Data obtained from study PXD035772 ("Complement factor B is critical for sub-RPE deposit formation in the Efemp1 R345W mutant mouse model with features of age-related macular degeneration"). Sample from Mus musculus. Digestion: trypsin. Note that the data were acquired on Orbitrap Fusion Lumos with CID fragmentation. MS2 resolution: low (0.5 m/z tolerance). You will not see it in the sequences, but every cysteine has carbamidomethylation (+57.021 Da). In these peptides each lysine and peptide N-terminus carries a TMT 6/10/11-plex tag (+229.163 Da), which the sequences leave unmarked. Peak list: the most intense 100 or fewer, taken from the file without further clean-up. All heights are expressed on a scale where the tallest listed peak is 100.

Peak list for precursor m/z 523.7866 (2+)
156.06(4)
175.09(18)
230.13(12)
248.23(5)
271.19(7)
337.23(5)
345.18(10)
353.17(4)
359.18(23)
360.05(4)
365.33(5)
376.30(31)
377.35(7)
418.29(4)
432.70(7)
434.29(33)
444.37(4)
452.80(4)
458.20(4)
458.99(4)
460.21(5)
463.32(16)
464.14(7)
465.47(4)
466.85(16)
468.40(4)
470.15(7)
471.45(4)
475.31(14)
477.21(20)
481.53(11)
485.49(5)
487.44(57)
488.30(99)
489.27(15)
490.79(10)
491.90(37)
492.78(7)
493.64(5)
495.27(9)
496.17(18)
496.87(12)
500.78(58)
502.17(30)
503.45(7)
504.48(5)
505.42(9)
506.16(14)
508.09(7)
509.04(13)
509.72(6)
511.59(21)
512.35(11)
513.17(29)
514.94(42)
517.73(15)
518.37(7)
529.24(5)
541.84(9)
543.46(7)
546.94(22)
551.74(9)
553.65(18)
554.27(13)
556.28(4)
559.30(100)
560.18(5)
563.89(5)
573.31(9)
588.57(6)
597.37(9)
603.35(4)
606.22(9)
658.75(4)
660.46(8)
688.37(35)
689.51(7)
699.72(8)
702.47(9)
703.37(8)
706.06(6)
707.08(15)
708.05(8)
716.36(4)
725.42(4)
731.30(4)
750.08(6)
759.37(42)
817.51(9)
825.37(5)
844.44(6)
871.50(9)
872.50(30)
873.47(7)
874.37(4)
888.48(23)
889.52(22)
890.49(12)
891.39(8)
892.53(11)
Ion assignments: 175.09 is y1+ | 271.19 is y2-NH3+ | 359.18 is b1+ or y3+ | 488.30 is y4+ | 489.27 is y4+ 13C | 514.94 is precursor-H2O++ | 559.30 is b3+ | 560.18 is b3+ 13C | 688.37 is y6+ | 689.51 is y6+ 13C | 759.37 is b5+ | 844.44 is a6+ | 872.50 is b6+ | 873.47 is b6+ 13C
Best hit: EAEEALR [very low, 35%]; or EEAAEIR [very low, 15%]; or EEAEALR [very low, 5%]; or EEEAALR [very low, 5%]; or another sequence or form [low, 40%]
More than one peptide fits the precursor and some of the fragments.